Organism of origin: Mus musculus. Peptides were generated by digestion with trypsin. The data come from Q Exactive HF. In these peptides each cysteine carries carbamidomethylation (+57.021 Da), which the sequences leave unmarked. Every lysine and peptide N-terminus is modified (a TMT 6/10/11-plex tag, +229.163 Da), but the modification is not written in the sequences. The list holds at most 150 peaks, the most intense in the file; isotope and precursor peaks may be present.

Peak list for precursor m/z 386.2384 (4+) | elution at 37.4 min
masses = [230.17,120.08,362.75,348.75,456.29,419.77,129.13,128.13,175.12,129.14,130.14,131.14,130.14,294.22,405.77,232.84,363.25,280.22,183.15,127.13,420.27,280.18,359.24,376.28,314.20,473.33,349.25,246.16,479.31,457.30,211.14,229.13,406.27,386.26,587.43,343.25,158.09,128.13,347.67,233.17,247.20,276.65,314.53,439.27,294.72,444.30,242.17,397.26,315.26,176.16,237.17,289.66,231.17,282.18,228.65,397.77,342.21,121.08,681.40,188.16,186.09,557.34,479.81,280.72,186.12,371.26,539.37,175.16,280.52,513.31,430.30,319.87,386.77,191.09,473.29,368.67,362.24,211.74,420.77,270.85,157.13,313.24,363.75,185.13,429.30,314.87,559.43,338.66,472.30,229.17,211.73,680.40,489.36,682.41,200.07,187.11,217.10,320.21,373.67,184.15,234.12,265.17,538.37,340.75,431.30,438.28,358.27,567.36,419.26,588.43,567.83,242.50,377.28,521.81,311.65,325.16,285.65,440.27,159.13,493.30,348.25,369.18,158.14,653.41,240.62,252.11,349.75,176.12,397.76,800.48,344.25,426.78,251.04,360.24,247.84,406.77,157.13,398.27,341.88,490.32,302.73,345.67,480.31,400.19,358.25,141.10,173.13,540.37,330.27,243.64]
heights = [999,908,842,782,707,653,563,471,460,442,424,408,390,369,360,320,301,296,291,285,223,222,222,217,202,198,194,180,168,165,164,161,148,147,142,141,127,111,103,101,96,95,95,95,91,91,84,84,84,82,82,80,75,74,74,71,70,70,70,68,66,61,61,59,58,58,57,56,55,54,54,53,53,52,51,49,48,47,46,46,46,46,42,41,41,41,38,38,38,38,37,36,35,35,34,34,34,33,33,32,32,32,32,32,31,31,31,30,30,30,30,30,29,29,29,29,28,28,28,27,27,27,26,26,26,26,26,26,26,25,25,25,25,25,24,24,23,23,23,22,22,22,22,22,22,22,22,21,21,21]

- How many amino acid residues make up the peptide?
  Residue count: 9.

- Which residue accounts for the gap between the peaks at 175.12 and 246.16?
  For a gap of 71.04, the match is alanine (A), with residue mass 71.04.

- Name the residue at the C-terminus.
  Arginine, symbol R.

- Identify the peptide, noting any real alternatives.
  KHNFTPLAR
P(correct): 0.99

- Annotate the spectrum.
  175.12	y1
246.16	y2
359.24	y3
456.29	y4
228.65	y4++
557.34	y5
587.43	b1
294.22	b1++
362.75	b2++
242.17	b2+++
419.77	b3++
280.18	b3+++
493.30	b4++
158.09	y1-NH3
229.13	y2-NH3
342.21	y3-NH3
438.28	y4-H2O
439.27	y4-NH3
559.43	a1
157.13	int LA-CO
183.15	int PL-CO
185.13	int LA
211.14	int PL
252.11	int HN
282.18	int PLA
120.08	Imm-F
230.17	intact tag
127.13	reporter ion
128.13	reporter ion
128.13	reporter ion
129.13	reporter ion
129.14	reporter ion
130.14	reporter ion
130.14	reporter ion
131.14	reporter ion
121.08	Imm-F iso1
176.12	y1 iso1
184.15	int PL-CO iso1
231.17	intact tag iso1
242.50	b2+++ iso1
280.52	b3+++ iso1
294.72	b1++ iso1
360.24	y3 iso1
363.25	b2++ iso1
363.75	b2++ iso2
420.27	b3++ iso1
420.77	b3++ iso2
440.27	y4-NH3 iso1
457.30	y4 iso1
588.43	b1 iso1

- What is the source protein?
  3-ketoacyl-CoA thiolase, mitochondrial (Acaa2, Q8BWT1), residues 270 to 278.